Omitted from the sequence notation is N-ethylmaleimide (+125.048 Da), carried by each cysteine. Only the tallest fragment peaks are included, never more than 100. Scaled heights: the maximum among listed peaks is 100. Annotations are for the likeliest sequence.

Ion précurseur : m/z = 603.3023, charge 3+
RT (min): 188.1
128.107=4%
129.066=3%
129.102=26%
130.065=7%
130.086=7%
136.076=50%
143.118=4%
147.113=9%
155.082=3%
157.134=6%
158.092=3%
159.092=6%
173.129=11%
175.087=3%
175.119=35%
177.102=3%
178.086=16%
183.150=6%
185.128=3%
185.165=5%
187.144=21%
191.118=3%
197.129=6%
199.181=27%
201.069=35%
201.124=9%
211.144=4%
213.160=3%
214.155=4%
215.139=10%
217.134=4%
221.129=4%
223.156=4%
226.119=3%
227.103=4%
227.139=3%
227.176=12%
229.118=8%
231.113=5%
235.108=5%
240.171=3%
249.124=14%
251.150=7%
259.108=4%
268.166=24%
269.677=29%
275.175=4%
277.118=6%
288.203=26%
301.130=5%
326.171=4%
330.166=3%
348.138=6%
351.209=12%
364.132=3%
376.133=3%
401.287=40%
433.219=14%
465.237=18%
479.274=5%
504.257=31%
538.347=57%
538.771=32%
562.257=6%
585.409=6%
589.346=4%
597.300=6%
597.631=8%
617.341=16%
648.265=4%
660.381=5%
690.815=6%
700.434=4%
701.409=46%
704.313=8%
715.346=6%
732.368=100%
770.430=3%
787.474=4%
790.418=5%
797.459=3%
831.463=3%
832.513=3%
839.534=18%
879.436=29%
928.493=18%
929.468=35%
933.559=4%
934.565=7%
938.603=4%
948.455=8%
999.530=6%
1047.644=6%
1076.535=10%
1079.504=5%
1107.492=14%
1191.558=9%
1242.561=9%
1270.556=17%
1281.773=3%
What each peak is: 136.08 [imm Y]; 157.13 [int. AL-CO]; 158.09 [y1-NH3]; 175.12 [y1]; 185.13 [int. AL]; 199.18 [int. IL-CO]; 201.12 [int. LD-CO]; 223.16 [int. HI-CO]; 227.18 [int. IL]; 229.12 [int. LD]; 249.12 [int. FE-CO]; 251.15 [int. HI]; 259.11 [int. FE-H2O]; 269.68 [y4(2+)]; 277.12 [int. FE]; 288.20 [y2]; 301.13 [int. YH]; 348.14 [int. FC-CO]; 351.21 [y5(2+)]; 376.13 [int. FC]; 401.29 [y3]; 433.22 [b3]; 465.24 [y6(2+)]; 504.26 [b4]; 538.35 [y4]; 538.77 [y7(2+)]; 589.35 [a5]; 597.30 [prec-H2O(3+)]; 597.63 [prec-NH3(3+)]; 617.34 [b5]; 701.41 [y5]; 704.31 [b10(2+)]; 715.35 [b6-NH3]; 732.37 [b6]; 879.44 [b7]; 929.47 [y6]; 1076.54 [y7]; 1079.50 [a8]; 1107.49 [b8]; 1191.56 [y8]; 1242.56 [a9]; 1270.56 [b9]
Putative IDs:
* RFEALDFCYHILR: confident
PTMs: only the fixed ones
Chemical formula: C84H122N22O21S
Calculated mass: 1806.8876 Da
Mass error: -1.4 ppm
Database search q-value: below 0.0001
Observed mass: 1806.885 Da
Residues whose order the peaks leave open: R1-E3

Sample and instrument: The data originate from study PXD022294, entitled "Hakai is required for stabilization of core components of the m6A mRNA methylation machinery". The sample under study is from Drosophila melanogaster. The proteins underwent trypsin digestion. Instrument = Q Exactive Plus; fragmentation = HCD.